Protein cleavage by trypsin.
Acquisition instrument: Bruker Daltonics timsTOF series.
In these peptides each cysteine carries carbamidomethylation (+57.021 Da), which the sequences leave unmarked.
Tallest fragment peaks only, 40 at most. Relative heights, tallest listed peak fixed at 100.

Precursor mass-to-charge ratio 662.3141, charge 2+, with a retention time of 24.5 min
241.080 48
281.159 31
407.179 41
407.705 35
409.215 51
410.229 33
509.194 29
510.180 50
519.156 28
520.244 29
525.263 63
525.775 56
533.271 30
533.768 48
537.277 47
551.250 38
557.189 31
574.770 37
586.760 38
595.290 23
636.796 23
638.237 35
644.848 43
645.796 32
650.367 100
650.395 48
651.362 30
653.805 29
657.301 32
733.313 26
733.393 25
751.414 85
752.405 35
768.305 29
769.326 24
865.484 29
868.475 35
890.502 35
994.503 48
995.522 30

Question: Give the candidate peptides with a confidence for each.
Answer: EEAENTLQSFR (99%)

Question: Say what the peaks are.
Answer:
* 409.215 = y3
* 537.277 = y4
* 650.367 = y5
* 751.414 = y6
* 994.503 = y8
* 533.271 = y9^2
* 520.244 = y4-NH3
* 733.393 = y6-H2O
* 241.080 = b2-H2O
* 769.326 = b7-H2O
* 653.805 = precursor-NH3^2

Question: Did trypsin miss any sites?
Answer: Missed sites: 0.

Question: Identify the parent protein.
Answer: Vimentin (VIM, P08670, Homo sapiens), residues 197 to 207.

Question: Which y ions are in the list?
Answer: y3, y4, y5, y6, y8 and y9.